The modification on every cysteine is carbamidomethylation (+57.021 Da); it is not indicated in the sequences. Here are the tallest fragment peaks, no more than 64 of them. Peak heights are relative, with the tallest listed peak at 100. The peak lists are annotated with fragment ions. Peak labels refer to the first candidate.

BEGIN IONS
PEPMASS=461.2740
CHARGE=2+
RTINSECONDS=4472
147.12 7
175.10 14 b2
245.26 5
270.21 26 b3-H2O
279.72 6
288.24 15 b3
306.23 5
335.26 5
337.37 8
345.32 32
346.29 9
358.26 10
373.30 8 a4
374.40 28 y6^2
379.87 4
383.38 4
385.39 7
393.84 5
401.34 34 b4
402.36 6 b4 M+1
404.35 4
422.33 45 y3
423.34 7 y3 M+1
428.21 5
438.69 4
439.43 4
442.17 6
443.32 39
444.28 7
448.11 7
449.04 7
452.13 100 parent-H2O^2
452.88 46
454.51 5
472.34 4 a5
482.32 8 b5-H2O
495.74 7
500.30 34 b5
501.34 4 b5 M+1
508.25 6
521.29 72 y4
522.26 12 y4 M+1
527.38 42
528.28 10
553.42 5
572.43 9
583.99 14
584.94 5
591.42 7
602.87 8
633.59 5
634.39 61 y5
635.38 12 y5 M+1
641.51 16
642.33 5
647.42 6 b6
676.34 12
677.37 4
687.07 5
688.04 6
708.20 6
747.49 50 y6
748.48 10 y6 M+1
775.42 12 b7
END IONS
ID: SSLLVFQK, 99%
PTMs: none
Calculated mass: 920.5331 Da
Precursor error: +0.4 ppm
Matched intensity: 58%
Bonds covered: 6 of 7
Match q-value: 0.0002
Order not fixed by the main ion series: none

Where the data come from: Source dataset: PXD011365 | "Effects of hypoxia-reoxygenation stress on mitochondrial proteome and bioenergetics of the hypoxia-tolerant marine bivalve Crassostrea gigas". Taxonomy: Magallana gigas. The sample: material: gill mitochondria; extract: phosphoprotein-enriched mitochondrial proteins. The digest was prepared with trypsin. Fragmentation method: CID. MS2 resolution: low (0.5 m/z tolerance).